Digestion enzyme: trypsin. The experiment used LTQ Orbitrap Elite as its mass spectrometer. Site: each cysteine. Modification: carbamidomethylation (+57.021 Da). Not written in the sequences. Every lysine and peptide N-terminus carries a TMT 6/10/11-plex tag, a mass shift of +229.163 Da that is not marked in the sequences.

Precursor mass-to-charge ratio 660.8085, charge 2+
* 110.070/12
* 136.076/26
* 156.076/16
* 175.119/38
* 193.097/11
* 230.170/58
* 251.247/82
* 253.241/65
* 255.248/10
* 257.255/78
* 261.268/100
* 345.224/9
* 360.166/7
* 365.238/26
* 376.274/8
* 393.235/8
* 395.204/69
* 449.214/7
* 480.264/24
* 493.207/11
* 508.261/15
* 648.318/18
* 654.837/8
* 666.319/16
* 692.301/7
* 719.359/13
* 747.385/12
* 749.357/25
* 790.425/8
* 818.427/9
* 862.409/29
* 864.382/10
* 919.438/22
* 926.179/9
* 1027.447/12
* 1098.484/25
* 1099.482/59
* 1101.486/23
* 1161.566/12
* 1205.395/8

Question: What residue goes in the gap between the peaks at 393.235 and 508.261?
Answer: A residue mass of 115.027, that of aspartate (D), matches the observed gap of 115.026.

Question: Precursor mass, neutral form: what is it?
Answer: 1319.602 Da, i.e. (m/z − 1.00728) × 2.

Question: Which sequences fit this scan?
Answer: YDM[Oxidation]GVDGYR, 98%

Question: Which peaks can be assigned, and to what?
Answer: 175.119 y1, 395.204 y3, 666.319 y6, 393.235 b1, 508.261 b2, 493.207 y4-NH3, 749.357 y7-CH4SO, 864.382 y8-CH4SO, 648.318 b4-CH4SO, 747.385 b5-CH4SO, 862.409 b6-CH4SO, 919.438 b7-CH4SO, 365.238 a1, 480.264 a2, 136.076 Imm-Y, 230.170 intact tag

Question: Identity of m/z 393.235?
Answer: That peak, m/z 393.235, is b1: the first residue (Y), charge 1+.